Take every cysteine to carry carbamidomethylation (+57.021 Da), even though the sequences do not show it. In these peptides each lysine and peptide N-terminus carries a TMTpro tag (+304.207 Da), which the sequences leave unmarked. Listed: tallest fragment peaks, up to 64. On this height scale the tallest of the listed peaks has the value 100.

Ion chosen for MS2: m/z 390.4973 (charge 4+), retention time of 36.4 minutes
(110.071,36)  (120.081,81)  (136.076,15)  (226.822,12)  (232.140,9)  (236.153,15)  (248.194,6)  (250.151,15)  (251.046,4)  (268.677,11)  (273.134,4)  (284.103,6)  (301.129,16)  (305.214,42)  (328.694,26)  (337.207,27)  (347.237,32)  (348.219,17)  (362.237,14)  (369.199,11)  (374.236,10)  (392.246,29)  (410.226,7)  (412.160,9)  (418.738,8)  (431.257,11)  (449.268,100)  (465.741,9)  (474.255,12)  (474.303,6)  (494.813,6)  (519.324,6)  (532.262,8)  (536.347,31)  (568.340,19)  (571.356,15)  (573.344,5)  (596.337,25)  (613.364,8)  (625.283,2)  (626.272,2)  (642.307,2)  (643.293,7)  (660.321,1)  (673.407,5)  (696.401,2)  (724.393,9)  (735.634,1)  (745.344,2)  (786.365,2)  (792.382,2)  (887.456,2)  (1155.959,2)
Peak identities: [(474.303, "y4"), (571.356, "y5 +P"), (362.237, "b1 +G"), (250.151, "b2++ +H"), (494.813, "b4++ +GK"), (110.071, "H immonium"), (305.214, "whole tag")]
Call: GHGKPLSVR
Confidence: 0.90
Mods: only the fixed ones | Formula: C57[13C]14H121N17[15N]4O17 | Calculated mass: 1557.9600 Da | Precursor mass error: +0.0 ppm | Intensity explained: 18% | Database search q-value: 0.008 | Protein's organism: Bdellovibrio bacteriovorus | Stretches of unproven order: G3-K4, L6-R9

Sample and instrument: This sample is of Bdellovibrio bacteriovorus HD100 origin. Recorded for this sample: strain: HD100 and K-12 MG1655; material: cell pellet; genotype: wild type; medium: Ca/HEPES buffer. The peptides come from proteins digested with trypsin. Recorded on Orbitrap Fusion Lumos.